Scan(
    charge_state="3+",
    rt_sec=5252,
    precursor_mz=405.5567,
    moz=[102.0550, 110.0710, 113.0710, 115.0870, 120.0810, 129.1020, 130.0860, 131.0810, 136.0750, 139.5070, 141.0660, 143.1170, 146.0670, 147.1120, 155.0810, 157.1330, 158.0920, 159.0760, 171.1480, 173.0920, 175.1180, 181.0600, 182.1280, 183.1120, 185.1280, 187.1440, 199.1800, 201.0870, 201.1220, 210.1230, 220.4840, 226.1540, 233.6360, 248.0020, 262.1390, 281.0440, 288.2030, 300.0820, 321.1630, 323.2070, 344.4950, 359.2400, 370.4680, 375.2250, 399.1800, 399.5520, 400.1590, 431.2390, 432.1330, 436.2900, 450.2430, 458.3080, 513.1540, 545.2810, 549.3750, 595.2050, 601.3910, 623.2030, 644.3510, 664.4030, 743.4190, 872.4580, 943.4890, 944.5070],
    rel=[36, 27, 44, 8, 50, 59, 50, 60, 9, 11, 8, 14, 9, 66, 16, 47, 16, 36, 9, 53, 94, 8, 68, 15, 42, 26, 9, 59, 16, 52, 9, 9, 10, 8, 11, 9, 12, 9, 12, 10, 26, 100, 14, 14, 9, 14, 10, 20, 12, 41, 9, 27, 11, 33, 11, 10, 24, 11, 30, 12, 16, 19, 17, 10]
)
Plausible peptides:
1. GTIAEVVNHFK (prob. 0.99)
Modified residues: none
Calculated monoisotopic mass: 1213.6455 Da
Precursor mass error: +2.3 ppm
Explained intensity: 34%
Cleavages seen: 8 of 10
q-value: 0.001
Peak annotations:
102.0550 → E immonium
110.0710 → H immonium
120.0810 → F immonium
129.1020 → y1-H2O
130.0860 → y1-NH3
131.0810 → a2
141.0660 → b2-H2O
147.1120 → y1
159.0760 → b2
399.5520 → p-H2O+++
431.2390 → y3
450.2430 → VVNH internal
545.2810 → y4
644.3510 → y5
743.4190 → y6
872.4580 → y7
943.4890 → y8

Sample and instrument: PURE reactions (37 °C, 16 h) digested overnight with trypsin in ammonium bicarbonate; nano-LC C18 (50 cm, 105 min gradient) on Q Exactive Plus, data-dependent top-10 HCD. Experimental condition: material: cell-free expression reaction (PURE system); time: 16 h at 37 °C; extract: tryptic digest. Proteins were cut into peptides with trypsin.